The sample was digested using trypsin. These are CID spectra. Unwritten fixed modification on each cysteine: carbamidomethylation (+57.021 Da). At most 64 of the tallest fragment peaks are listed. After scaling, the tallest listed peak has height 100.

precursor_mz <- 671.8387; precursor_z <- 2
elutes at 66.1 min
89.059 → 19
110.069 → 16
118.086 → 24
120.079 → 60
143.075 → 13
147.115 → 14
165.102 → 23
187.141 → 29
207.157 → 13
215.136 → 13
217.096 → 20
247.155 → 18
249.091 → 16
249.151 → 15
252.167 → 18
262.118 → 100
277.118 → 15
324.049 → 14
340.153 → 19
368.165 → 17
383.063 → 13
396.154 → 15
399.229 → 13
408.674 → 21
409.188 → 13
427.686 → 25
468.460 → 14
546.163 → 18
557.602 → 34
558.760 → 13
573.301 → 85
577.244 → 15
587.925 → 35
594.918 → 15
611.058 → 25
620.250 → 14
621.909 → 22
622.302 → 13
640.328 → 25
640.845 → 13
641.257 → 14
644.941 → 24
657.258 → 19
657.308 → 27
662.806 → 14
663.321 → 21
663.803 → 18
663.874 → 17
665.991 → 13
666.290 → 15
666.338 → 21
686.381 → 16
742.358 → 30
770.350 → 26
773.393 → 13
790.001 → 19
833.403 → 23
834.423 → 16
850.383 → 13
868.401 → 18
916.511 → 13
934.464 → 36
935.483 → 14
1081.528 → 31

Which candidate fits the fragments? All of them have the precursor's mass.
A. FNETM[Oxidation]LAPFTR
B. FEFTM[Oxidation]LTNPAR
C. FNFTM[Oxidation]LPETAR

FNFTM[Oxidation]LPETAR (C).

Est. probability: 0.90
Peak identities: 573.301 is y5; 686.381 is y6; 833.403 is y7; 934.464 is y8; 1081.528 is y9; 262.118 is b2; 409.188 is b3; 657.258 is b5; 770.350 is b6; 850.383 is b7-NH3; 742.358 is a6; 663.321 is parent-NH3^2+; 120.079 is imm F